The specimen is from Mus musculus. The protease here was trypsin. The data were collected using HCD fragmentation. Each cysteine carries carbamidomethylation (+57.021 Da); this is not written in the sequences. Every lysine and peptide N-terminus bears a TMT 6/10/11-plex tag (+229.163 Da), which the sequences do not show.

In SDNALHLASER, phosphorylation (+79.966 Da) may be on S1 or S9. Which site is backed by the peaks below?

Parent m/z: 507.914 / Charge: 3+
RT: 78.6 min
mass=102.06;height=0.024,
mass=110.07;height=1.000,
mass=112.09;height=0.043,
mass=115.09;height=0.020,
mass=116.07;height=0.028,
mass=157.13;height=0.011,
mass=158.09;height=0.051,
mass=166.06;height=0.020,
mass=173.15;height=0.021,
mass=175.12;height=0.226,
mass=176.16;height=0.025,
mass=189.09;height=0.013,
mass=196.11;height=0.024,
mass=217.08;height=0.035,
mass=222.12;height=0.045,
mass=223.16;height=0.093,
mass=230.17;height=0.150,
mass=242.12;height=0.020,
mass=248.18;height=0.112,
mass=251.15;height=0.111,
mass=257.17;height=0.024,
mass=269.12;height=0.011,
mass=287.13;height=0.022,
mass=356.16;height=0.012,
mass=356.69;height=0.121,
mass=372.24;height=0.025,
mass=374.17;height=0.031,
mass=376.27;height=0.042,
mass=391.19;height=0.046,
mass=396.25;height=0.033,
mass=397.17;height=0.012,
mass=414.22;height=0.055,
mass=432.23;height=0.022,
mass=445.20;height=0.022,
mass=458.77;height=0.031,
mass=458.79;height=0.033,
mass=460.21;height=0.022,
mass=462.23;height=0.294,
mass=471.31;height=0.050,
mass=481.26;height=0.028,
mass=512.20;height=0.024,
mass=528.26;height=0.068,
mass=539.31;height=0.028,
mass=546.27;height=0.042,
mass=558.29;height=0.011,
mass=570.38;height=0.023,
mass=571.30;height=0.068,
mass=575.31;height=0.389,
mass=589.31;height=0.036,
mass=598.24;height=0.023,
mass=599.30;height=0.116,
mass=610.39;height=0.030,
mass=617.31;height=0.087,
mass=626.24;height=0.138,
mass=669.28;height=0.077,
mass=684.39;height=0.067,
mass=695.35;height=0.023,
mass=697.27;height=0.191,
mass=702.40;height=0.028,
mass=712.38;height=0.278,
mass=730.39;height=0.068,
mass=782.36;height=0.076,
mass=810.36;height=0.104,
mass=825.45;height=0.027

The ion evidence from y4 at 462.23, y5 at 575.31 and b4 at 697.27 matches a modified S1 and not a modification on S9. S[+79.9663]DNALHLASER, modified at S1.

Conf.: 99%
Peak labels: Imm-E = 102.06, Imm-H = 110.07, Imm-R-NH3 = 112.09, y1-NH3 = 158.09, y1 = 175.12, int SE-CO = 189.09, int SE = 217.08, int LH-CO = 223.16, tag ion = 230.17, int LH = 251.15, y2-NH3 = 287.13, y6++ = 356.69, y3-NH3 = 374.17, y3 = 391.19, b1 = 397.17, b2-H3PO4 = 414.22, y4-NH3 = 445.20, y4 = 462.23, b2 = 512.20, b3-H3PO4 = 528.26, y5-NH3 = 558.29, y5 = 575.31, a3 = 598.24, b4-H3PO4 = 599.30, b3 = 626.24, a4 = 669.28, y6-NH3 = 695.35, b4 = 697.27, y6 = 712.38, a5 = 782.36, b5 = 810.36, y7 = 825.45